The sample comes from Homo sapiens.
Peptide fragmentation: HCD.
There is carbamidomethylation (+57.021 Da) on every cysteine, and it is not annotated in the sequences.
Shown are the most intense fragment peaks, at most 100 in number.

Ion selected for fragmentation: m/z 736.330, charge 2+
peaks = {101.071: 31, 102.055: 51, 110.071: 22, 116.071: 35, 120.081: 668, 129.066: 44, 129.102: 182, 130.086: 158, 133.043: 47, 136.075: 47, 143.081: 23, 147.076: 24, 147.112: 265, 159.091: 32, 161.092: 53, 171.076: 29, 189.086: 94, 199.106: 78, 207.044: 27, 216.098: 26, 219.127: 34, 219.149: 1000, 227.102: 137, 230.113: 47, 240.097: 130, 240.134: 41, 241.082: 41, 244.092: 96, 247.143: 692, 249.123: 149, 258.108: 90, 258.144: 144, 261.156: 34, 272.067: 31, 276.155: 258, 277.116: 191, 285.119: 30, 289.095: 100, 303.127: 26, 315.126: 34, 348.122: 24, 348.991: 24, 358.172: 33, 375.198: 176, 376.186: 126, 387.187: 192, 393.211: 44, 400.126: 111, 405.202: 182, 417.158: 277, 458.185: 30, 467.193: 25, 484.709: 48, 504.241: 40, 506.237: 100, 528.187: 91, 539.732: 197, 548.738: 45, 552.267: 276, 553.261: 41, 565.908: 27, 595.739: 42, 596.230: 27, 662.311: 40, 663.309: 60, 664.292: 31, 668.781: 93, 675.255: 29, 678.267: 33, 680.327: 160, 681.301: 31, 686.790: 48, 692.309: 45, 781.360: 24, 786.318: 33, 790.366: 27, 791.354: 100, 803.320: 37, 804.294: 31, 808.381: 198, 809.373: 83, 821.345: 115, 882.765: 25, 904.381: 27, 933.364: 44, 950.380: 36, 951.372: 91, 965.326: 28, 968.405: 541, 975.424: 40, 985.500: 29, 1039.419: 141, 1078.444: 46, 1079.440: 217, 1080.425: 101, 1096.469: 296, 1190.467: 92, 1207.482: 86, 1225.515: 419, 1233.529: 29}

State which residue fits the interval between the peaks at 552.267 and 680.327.
The two peaks differ by 128.060; this matches glutamine (Q), residue mass 128.059.

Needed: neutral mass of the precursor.
1470.645 Da, found by subtracting 1.00728 from the m/z and multiplying the difference by 2.

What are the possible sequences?
VFEQCQQFEEK, confident

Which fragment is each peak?
y1 +K: 147.112
y2 +E: 276.155
y3 +E: 405.202
y4 +F: 552.267
y5 +Q: 680.327
y6 +Q: 808.381
y7 +C: 968.405
y7++: 484.709
y8 +Q: 1096.469
y8++: 548.738
y9 +E: 1225.515
y10++ +F: 686.790
b2 +VF: 247.143
b3 +E: 376.186
b4 +Q: 504.241
y1-H2O: 129.102
y1-NH3: 130.086
y2-H2O: 258.144
y3-H2O: 387.187
y5-H2O: 662.311
y6-H2O: 790.366
y6-NH3: 791.354
y7-NH3: 951.372
y8-H2O: 1078.444
y8-NH3: 1079.440
y8-H2O++: 539.732
b3-H2O: 358.172
a2: 219.149
internal EQ-CO: 230.113
internal EQ-H2O: 240.097
internal FE-CO: 249.123
internal EQ: 258.108
internal FE: 277.116
internal QC: 289.095
imm Q: 101.071
imm E: 102.055
imm F: 120.081
imm C(cam): 133.043